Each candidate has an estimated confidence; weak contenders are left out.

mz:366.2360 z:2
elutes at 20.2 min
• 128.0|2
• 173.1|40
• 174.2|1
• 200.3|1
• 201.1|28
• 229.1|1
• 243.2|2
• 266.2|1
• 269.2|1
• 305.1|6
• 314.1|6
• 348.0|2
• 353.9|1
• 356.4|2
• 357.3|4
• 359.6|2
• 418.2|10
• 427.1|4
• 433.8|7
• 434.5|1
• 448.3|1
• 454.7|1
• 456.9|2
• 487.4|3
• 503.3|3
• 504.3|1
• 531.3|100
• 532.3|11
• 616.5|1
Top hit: SIIIGTK - 85%
Theoretical neutral mass: 730.4589 Da; Intensity explained: 85%; Bond coverage: 3 of 6; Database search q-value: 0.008; Protein match: RNA-binding protein YbxF (rulS, P46350); Protein positions: 11-17; Observed mass: 730.457 Da; Residues whose order the peaks leave open: S1-I2, G5-K7
Ion assignments: 305.1: y3 | 418.2: y4 | 531.3: y5 | 201.1: b2 | 314.1: b3 | 427.1: b4 | 173.1: a2 | 357.3: precursor-18^2 | 532.3: y5 13C

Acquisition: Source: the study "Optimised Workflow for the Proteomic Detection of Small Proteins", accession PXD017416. Source organism: Bacillus subtilis subsp. subtilis str. 168. Conditions of this sample: strain: 168 trp+; material: cells (intracellular proteins); extract: Lys-C digest; method: LTQ Orbitrap Elite, CID. Fragmentation was carried out by CID. Low-resolution MS/MS; allow 0.5 m/z on fragment masses.